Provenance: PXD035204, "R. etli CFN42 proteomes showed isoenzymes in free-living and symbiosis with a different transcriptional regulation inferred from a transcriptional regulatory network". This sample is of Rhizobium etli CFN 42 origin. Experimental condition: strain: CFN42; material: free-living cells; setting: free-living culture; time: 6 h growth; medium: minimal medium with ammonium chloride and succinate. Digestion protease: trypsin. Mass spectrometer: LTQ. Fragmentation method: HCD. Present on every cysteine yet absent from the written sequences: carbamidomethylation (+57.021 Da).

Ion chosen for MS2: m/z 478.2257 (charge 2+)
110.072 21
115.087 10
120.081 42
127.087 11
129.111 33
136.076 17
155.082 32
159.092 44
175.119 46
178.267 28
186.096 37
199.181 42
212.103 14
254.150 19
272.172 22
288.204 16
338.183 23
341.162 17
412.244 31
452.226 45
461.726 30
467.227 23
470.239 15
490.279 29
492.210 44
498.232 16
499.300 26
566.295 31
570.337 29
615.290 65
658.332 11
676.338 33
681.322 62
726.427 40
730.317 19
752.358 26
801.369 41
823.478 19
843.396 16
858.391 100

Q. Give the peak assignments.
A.
175.119 y1
338.183 y2
452.226 y4
615.290 y5
801.369 y6
858.391 y7
155.082 b2
341.162 b3
127.087 a2
136.076 Y immonium
159.092 W immonium

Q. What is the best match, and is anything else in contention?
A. {"PGWYGGYR": "99%"}

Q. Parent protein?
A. Lectin-like protein BA14k (RHE_CH00902, Q2KBS3), residues 68 to 75.

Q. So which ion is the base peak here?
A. For m/z 858.391, the assignment is y7: the last 7 residues (GWYGGYR), charge 1+.